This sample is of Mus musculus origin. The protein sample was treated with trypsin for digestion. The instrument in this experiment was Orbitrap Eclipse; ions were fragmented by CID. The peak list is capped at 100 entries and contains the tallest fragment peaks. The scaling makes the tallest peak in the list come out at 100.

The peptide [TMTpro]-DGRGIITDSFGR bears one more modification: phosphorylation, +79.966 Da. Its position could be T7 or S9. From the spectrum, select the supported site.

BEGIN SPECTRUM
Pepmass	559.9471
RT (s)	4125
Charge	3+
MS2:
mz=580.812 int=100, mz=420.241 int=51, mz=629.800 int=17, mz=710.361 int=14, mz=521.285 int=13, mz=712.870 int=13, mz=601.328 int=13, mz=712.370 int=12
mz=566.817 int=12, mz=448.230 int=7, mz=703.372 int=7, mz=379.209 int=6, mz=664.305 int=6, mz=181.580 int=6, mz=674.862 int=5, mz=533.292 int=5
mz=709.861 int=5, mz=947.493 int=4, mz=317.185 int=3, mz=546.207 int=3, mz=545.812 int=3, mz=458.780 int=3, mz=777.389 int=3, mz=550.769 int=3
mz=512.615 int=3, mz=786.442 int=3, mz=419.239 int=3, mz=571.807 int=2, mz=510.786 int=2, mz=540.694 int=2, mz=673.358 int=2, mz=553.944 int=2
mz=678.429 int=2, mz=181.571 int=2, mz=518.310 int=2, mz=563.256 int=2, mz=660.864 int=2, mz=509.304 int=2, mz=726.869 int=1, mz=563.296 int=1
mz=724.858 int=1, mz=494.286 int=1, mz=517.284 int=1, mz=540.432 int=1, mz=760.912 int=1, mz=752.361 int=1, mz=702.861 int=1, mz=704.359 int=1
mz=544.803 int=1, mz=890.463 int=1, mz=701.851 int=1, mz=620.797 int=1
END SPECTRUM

S9 bears the modification, and the peptide is [TMTpro]-DGRGIITDS[Phospho]FGR. There is a fit between b7++ at 509.304, y4 at 546.207 and b8++ at 566.817 and S9, and none between b7++ at 509.304, y4 at 546.207 and b8++ at 566.817 and T7.

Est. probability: 99%
Peak identities:
mz,ion
379.209,y3
546.207,y4
629.800,y11++
420.241,b1
317.185,b3++
458.780,b6++
509.304,b7++
566.817,b8++
752.361,b11++
448.230,y4-H3PO4
563.256,y5-H3PO4
664.305,y6-H3PO4
777.389,y7-H3PO4
947.493,y9-H3PO4
580.812,y11-H3PO4++
620.797,y11-H2O++
673.358,b4-NH3
786.442,b5-NH3
601.328,b9-H3PO4++
674.862,b10-H3PO4++
703.372,b11-H3PO4++
553.944,precursor-H2O+++